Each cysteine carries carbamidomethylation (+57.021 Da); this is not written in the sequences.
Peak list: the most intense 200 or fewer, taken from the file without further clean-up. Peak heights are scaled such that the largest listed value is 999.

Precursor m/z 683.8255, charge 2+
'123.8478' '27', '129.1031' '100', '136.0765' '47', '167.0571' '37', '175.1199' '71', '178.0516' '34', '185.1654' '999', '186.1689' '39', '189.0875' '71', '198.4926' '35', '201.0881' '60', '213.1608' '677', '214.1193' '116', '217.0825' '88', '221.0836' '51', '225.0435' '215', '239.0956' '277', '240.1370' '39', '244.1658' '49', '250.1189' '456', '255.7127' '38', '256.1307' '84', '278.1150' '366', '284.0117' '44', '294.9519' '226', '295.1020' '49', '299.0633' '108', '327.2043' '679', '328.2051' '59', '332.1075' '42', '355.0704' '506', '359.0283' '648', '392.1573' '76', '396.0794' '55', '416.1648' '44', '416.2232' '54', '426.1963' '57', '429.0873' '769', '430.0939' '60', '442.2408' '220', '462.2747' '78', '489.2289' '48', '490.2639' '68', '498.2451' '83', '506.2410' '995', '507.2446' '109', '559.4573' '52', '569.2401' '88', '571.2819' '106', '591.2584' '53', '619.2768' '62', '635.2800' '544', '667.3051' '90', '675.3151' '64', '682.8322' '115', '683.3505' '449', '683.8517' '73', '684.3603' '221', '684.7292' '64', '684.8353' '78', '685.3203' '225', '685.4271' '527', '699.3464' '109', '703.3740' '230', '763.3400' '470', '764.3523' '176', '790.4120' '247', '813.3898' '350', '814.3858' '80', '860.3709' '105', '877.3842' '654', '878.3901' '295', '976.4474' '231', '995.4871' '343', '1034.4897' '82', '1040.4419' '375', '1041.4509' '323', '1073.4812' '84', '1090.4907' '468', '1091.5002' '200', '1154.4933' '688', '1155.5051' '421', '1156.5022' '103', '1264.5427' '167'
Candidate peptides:
* IVNYNQEPM[+15.9949]SR | confident, 99%
Chemical formula: C57H91N17O20S; Precursor error: +1.3 ppm; Explained intensity: 59%; Source protein: Ras-related protein Rab-28 (RAB28, P51157); Species: Homo sapiens; Precursor neutral mass: 1365.636 Da
Identified fragments:
| m/z | ion |
|---|---|
| 136.0765 | immonium Y |
| 175.1199 | y1 |
| 185.1654 | a2 |
| 186.1689 | a2+i |
| 213.1608 | b2 |
| 214.1193 | VN internal |
| 250.1189 | NY-28 internal |
| 278.1150 | NY internal |
| 327.2043 | b3 |
| 328.2051 | b3+i |
| 392.1573 | y3-17 |
| 442.2408 | y4-64 |
| 462.2747 | a4 |
| 490.2639 | b4 |
| 506.2410 | y4 |
| 507.2446 | y4+i |
| 569.2401 | y9-17(2+) |
| 571.2819 | y5-64 |
| 635.2800 | y5 |
| 675.3151 | precursor-17(2+) |
| 699.3464 | y6-64 |
| 763.3400 | y6 |
| 813.3898 | y7-64 |
| 814.3858 | y7-64+i |
| 860.3709 | y7-17 |
| 877.3842 | y7 |
| 878.3901 | y7+i |
| 976.4474 | y8-64 |
| 1040.4419 | y8 |
| 1041.4509 | y8+i |
| 1090.4907 | y9-64 |
| 1091.5002 | y9-64+i |
| 1154.4933 | y9 |
| 1155.5051 | y9+i |
| 1156.5022 | y9+2i |

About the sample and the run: The biological material was derived from Homo sapiens. Fragmented using HCD.